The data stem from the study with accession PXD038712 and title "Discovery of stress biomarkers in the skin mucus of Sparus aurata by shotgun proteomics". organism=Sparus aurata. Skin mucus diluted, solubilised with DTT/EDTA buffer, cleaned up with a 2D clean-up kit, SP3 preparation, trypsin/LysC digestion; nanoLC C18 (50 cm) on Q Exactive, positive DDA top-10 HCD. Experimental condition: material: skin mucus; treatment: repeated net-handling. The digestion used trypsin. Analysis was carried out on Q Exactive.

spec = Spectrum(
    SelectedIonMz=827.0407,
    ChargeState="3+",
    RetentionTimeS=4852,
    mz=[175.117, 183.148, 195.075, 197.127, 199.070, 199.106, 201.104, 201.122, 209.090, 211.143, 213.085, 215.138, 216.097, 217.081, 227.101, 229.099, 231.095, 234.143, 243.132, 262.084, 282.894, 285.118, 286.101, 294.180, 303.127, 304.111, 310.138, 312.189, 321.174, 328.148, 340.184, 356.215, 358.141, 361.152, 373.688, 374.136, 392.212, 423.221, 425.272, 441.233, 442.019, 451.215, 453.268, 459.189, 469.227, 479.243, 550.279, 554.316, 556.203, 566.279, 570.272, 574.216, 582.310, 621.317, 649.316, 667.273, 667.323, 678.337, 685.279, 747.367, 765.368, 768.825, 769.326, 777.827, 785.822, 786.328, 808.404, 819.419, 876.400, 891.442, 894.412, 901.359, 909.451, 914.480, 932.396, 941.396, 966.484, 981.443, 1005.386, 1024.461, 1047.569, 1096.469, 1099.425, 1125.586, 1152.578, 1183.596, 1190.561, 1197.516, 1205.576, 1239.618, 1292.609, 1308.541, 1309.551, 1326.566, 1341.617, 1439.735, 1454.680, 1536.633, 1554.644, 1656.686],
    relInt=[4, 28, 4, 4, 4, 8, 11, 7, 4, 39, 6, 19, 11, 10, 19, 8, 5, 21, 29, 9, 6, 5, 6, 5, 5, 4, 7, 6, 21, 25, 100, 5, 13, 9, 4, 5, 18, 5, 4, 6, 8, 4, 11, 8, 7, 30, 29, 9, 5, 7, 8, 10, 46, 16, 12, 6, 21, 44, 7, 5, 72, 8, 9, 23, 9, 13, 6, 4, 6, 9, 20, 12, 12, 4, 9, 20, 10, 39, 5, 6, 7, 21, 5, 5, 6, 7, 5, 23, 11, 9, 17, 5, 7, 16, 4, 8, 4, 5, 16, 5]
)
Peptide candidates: {"LEPLEPETPM[Oxidation]ETDSESGAASASSK": "99%"}
Modified residues: oxidation on M10
Theoretical neutral mass: 2478.0956 Da
Intensity explained: 68%
Protein's organism: Sparus aurata
Annotation:
234.14 → y(2)
321.17 → y(3)
392.21 → y(4)
479.24 → y(5)
550.28 → y(6)
621.32 → y(7)
678.34 → y(8)
765.37 → y(9)
894.41 → y(10)
981.44 → y(11)
1096.47 → y(12)
1197.52 → y(13)
1326.57 → y(14)
785.82 → y(16)^2
243.13 → b(2)
340.18 → b(3)
453.27 → b(4)
582.31 → b(5)
808.40 → b(7)
909.45 → b(8)
876.40 → y(10)-18
1308.54 → y(14)-18
891.44 → b(8)-18
215.14 → a(2)
312.19 → a(3)
425.27 → a(4)
554.32 → a(5)
183.15 → int(PL-28)
199.07 → int(TD-18)
199.11 → int(TP)
209.09 → int(EP-18)
211.14 → int(PL)
213.09 → int(ET-18)
216.10 → int(SGA)
217.08 → int(TD)
227.10 → int(EP)
231.10 → int(ET)
286.10 → int(TDS-18)
304.11 → int(TDS)
310.14 → int(PET-18)
328.15 → int(PET)
374.14 → int(PM[Oxidation]E)
469.23 → int(EPLE)
566.28 → int(PLEPE)
667.32 → int(PLEPET)
786.33 → y(16)^2+i
1309.55 → y(14)-18+i